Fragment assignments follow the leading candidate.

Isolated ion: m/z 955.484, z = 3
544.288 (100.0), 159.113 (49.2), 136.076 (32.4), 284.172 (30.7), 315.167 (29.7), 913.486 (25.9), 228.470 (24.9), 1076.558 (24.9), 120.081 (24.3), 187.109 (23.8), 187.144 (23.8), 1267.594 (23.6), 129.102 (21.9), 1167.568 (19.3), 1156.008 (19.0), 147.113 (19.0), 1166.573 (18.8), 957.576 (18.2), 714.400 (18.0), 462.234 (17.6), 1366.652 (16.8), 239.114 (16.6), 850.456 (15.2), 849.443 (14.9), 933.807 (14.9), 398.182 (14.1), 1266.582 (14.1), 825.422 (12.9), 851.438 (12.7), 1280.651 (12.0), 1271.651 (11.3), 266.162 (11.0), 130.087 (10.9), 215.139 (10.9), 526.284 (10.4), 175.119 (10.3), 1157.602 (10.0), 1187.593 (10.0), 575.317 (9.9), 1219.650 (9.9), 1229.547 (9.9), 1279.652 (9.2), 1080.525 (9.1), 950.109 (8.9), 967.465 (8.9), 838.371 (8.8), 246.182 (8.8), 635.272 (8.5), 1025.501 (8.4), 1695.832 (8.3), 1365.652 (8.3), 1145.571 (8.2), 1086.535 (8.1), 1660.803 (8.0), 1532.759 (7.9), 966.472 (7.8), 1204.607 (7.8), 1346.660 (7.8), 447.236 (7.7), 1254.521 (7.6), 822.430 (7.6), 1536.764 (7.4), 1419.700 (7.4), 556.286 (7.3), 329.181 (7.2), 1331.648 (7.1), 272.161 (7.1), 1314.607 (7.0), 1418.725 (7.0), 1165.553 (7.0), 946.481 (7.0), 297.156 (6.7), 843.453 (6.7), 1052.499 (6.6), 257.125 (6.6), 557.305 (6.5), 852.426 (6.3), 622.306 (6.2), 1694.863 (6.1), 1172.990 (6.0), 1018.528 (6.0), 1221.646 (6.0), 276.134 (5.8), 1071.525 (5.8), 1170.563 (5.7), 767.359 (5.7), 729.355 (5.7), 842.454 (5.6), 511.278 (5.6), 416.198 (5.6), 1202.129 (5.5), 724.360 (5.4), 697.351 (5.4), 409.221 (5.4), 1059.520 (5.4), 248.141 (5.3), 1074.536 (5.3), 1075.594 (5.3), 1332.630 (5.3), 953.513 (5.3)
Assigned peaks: 147.11 is y1+; 284.17 is y2+; 447.24 is y3+; 544.29 is y4+; 714.40 is y6+; 842.45 is y7+; 913.49 is y8+; 1076.56 is y9+; 1204.61 is y10+; 1145.57 is y19++; 187.11 is b2+; 315.17 is b3+; 462.23 is b4+; 575.32 is b5+; 953.51 is b8+; 1157.60 is b10+; 1271.65 is b11+; 1418.73 is b12+; 1532.76 is b13+; 1660.80 is b14+; 129.10 is y1-H2O+; 130.09 is y1-NH3+; 266.16 is y2-H2O+; 825.42 is y7-NH3+; 1059.52 is y9-NH3+; 1187.59 is y10-NH3+; 1080.53 is y18-NH3++; 297.16 is b3-H2O+; 557.31 is b5-H2O+; 967.47 is b16-H2O++; 159.11 is a2+; 248.14 is int. QF-CO; 257.13 is int. QQ; 276.13 is int. QF; 398.18 is int. PYH; 120.08 is imm. F; 136.08 is imm. Y
Candidates:
* SVQFLIQHGFNFNQQYAQGIPYHK | very high
Molecular formula: C134H190N36O35; Theoretical neutral mass: 2863.4194 Da; Cleavages seen: 18 of 23; From protein: Target of EGR1 protein 1 (TOE1, Q96GM8); Species: Homo sapiens; Order not fixed by the main ion series: S1-V2, I6-H8, G9-F10, G19-I20

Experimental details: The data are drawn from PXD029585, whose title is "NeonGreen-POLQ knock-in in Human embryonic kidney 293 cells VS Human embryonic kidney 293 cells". The sample under study is from Homo sapiens. Conditions of this sample: strain: HEK-293T; material: nuclear extract; extract: mNeonGreen-Trap immunoprecipitation. Digestion enzyme: trypsin. Peptides were fragmented with HCD and the spectra were recorded on Orbitrap Exploris 480.